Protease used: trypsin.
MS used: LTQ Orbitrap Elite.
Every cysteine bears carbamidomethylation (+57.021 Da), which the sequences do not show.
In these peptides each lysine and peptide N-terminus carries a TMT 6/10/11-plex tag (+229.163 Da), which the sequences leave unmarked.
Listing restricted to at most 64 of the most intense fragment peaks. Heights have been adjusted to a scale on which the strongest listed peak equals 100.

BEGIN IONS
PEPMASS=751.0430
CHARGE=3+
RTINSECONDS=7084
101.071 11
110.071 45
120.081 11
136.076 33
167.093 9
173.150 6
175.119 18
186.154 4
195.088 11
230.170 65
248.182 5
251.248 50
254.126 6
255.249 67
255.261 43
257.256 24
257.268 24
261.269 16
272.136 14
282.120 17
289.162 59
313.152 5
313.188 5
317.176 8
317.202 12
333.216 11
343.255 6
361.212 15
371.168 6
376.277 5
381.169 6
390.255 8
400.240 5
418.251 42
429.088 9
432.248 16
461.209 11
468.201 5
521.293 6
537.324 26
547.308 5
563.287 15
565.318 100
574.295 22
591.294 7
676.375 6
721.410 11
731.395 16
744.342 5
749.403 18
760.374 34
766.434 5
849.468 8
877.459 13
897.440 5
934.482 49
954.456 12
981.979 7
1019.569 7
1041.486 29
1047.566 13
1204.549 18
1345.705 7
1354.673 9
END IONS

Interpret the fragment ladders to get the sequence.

Given a precursor m/z of 751.0430 and a charge of 3+, the neutral mass equals 2250.107 Da.

The y series goes from the C-terminus, and its starting value is water plus a proton (19.018):
y1 175.119: +156.101 = R
y2 289.162: +114.043 = N
y4 461.209: +172.047 = a gap that may be D + G (this step gives no order)
y5 574.295: +113.086 = L/I
y6 760.374: +186.079 = W
y7 897.440: +137.066 = H
y8 954.456: +57.016 = G
y9 1041.486: +87.030 = S
y10 1204.549: +163.063 = Y
Last y ion to MH+: 1046.57 = a stretch that the mass alone does not identify

b series, read from the N-terminus, starting from a proton (1.007):
b1 317.202: +316.195 = S with the terminal +229.16
b2 418.251: +101.049 = T
b3 565.318: +147.067 = F
b5 749.403: +184.085 = a gap that may be P + S (this step gives no order)
b6 877.459: +128.056 = Q
b7 934.482: +57.023 = G
b8 1047.566: +113.084 = L/I
b 1354.673: +307.107 = a gap that may be C(+57.02) + F (this step gives no order)

Reading, N- to C-terminus: STF[184.085 Da]QGLYSGHWL[172.047 Da]NR (unresolved stretches are given as masses). Read L as L or I.

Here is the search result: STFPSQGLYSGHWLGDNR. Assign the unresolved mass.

PS weighs 184.085, for the gap of 184.085.
GD weighs 172.048, for the gap of 172.047.
The peptide's calculated mass is 2250.102 Da.

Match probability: 99%
Peak identities:
101.071 → Q immonium
110.071 → H immonium
120.081 → F immonium
136.076 → Y immonium
167.093 → internal GH-CO
175.119 → y1
195.088 → internal GH
230.170 → cleaved tag
272.136 → y2-NH3
282.120 → internal SGH
289.162 → y2
313.152 → internal PSQ
317.202 → b1
381.169 → internal GHW
390.255 → a2
400.240 → b2-H2O
418.251 → b2
461.209 → y4
468.201 → internal SGHW
537.324 → a3
547.308 → b3-H2O
565.318 → b3
574.295 → y5
721.410 → a5
731.395 → b5-H2O
749.403 → b5
760.374 → y6
849.468 → a6
877.459 → b6
897.440 → y7
934.482 → b7
954.456 → y8
981.979 → b16^2
1019.569 → a8
1041.486 → y9
1047.566 → b8
1204.549 → y10
1354.673 → b11